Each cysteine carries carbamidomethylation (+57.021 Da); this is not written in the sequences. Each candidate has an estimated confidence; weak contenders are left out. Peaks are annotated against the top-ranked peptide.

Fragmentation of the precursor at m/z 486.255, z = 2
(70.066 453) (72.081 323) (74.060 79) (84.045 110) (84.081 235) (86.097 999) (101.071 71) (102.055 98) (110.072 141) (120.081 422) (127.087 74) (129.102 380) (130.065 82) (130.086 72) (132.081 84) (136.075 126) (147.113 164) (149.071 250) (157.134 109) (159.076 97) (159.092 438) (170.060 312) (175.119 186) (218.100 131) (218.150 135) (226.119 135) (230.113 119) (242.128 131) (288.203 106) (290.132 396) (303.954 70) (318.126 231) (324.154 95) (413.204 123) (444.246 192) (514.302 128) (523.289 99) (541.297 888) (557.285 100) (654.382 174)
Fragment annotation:
70.066  imm. P
84.045  imm. E-H2O
84.081  imm. K-NH3
86.097  imm. L/I
102.055  imm. E
129.102  y1-H2O+
130.086  y1-NH3+
147.113  y1+
159.092  imm. W
218.150  y2+
290.132  a2+
318.126  b2+
324.154  internal PPE
413.204  b3-H2O+
444.246  y4+
523.289  y5-H2O+
541.297  y5+
654.382  y6+
Best hit: WMIPPEAK, 99%
PTMs: none
Molecular formula: C46H70N10O11S
Monoisotopic mass: 970.4946 Da
Cleavages seen: 5 of 7
Protein: Isocitrate dehydrogenase [NAD] subunit alpha, mitochondrial (Idh3a, Q9D6R2)
Residues: 78-85
Species: Mus musculus
Observed mass: 970.495 Da
Order not shown by the fragments: W1-M2, P5-E6

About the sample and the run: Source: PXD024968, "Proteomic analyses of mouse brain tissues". Organism: Mus musculus. Proteins were digested with trypsin. Instrument = Q Exactive HF; fragmentation = HCD.